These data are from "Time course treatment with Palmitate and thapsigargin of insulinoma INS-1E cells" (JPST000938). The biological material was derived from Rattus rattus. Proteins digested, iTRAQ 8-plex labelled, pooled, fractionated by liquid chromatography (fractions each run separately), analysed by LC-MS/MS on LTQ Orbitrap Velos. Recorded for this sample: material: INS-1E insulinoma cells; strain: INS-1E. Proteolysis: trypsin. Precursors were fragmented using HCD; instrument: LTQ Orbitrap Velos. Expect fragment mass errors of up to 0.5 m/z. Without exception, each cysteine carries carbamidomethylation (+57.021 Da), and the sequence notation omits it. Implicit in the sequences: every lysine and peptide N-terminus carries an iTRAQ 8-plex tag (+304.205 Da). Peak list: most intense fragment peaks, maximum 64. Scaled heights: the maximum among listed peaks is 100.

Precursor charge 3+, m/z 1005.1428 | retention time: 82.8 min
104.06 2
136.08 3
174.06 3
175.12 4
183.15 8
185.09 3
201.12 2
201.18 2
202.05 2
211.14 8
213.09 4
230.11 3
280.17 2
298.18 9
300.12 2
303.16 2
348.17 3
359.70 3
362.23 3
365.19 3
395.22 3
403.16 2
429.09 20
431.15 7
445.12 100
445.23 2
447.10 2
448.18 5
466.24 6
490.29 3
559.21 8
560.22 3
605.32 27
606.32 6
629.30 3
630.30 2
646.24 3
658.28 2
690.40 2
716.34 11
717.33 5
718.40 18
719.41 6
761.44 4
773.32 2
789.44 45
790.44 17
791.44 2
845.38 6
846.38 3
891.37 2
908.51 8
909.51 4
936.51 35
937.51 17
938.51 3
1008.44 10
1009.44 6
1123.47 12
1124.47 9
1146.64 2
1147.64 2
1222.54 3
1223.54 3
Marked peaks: none
Candidate: none found